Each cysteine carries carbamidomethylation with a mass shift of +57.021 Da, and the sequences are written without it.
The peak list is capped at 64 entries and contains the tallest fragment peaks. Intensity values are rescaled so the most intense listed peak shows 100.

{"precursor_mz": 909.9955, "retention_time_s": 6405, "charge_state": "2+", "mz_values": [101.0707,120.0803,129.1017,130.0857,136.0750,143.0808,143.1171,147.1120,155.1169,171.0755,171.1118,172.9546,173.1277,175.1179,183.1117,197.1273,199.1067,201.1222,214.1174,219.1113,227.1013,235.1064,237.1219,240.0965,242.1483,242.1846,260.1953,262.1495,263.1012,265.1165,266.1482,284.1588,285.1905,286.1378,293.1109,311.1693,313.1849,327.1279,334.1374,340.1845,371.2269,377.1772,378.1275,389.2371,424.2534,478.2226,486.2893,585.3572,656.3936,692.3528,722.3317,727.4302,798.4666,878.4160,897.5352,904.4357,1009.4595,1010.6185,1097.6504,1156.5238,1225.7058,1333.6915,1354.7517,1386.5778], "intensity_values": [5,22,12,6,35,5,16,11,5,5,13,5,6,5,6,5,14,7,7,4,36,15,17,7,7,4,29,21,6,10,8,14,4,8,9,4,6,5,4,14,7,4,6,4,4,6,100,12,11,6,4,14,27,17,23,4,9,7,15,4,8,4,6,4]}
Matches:
1) LSTYEQSLVAAAVPELK: 0.99
Formula: C82H135N19O27; Cleavages seen: 14 of 16; Protein's organism: Brugia malayi; Measured neutral mass: 1817.976 Da; Stretches of unproven order: L1-S2, T3-Y4
Fragment ions: 101.0707 [Imm-Q], 129.1017 [y1-H2O], 130.0857 [y1-NH3], 136.0750 [Imm-Y], 143.0808 [internal AA], 147.1120 [y1], 173.1277 [a2], 183.1117 [b2-H2O], 197.1273 [internal VP], 199.1067 [internal PE-CO], 201.1222 [b2], 214.1174 [internal AAA], 227.1013 [internal PE], 237.1219 [internal TY-CO], 242.1483 [internal VAA], 242.1846 [y2-H2O], 260.1953 [y2], 265.1165 [internal TY], 284.1588 [b3-H2O], 293.1109 [internal YE], 313.1849 [internal VAAA], 340.1845 [internal PEL], 371.2269 [y3-H2O], 389.2371 [y3], 486.2893 [y4], 585.3572 [y5], 656.3936 [y6], 722.3317 [b6], 727.4302 [y7], 798.4666 [y8], 897.5352 [y9], 904.4357 [b8-H2O], 1010.6185 [y10], 1097.6504 [y11], 1225.7058 [y12], 1333.6915 [b13], 1354.7517 [y13]
Likely also present: GLDFDDFMGETITDSR, charge 2, m/z 909.90; its peaks: 171.1118 [b2], 175.1179 [y1], 262.1495 [y2], 286.1378 [b3], 377.1772 [y3], 478.2226 [y4], 692.3528 [y6], 878.4160 [y8], 1009.4595 [y9], 1156.5238 [y10], 1386.5778 [y12]

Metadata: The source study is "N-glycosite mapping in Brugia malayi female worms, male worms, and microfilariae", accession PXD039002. The sample was taken from Brugia malayi. Recorded for this sample: material: microfilariae; time: microfilariae; treatment: PNGase F deglycosylation in 18O water; extract: total tryptic peptides (no enrichment). Digested with trypsin. Run on Q Exactive, fragmented with HCD.